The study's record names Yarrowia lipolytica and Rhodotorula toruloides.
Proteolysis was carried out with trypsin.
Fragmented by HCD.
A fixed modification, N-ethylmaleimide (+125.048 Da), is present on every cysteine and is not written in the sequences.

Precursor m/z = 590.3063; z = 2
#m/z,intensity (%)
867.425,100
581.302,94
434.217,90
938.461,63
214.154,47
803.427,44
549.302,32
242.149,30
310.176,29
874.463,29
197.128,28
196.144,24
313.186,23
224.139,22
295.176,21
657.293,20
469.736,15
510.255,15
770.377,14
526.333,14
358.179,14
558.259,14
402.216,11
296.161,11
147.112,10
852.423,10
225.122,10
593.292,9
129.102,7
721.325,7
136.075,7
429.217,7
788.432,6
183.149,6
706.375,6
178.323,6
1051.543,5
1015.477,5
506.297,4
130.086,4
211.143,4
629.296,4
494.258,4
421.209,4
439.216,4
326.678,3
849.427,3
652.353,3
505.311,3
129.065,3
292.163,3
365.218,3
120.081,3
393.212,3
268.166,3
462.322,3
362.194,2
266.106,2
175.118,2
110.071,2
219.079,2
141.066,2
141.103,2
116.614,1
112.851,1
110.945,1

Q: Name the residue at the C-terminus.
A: Lysine (K)

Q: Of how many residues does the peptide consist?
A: The peptide has 10 residues.

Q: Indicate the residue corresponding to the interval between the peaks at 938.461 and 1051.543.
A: The gap is 113.082, which matches leucine or isoleucine (L/I), residue mass 113.084.

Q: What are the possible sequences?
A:
#1 QLAPLM[Oxidation]AEYK [99%]

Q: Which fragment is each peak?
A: 129.102 (y1-H2O) | 130.086 (y1-NH3) | 136.075 (imm Y) | 147.112 (y1) | 183.149 (int. PL-CO) | 211.143 (int. PL) | 214.154 (a2) | 219.079 (int. M[Oxidation]A) | 224.139 (b2-H2O) | 225.122 (b2-NH3) | 242.149 (b2) | 292.163 (y2-H2O) | 295.176 (b3-H2O) | 296.161 (b3-NH3) | 310.176 (y2) | 313.186 (b3) | 358.179 (int. PLM[Oxidation]) | 393.212 (b4-NH3) | 402.216 (y7-CH4SO++) | 421.209 (y3-H2O) | 429.217 (int. APLM[Oxidation]) | 434.217 (y7++) | 439.216 (y3) | 469.736 (y8++) | 505.311 (b5-H2O) | 506.297 (b5-NH3) | 510.255 (y4) | 558.259 (int. PLM[Oxidation]AE) | 581.302 (precursor-H2O++) | 593.292 (y5-CH4SO) | 652.353 (b6-H2O) | 657.293 (y5) | 706.375 (y6-CH4SO) | 721.325 (int. PLM[Oxidation]AEY) | 770.377 (y6) | 803.427 (y7-CH4SO) | 852.423 (b8-H2O) | 867.425 (y7) | 874.463 (y8-CH4SO) | 938.461 (y8) | 1015.477 (b9-H2O) | 1051.543 (y9)

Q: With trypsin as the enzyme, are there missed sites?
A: Zero.

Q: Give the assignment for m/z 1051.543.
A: m/z 1051.543 is y9: the last 9 residues (LAPLMAEYK), charge 1+.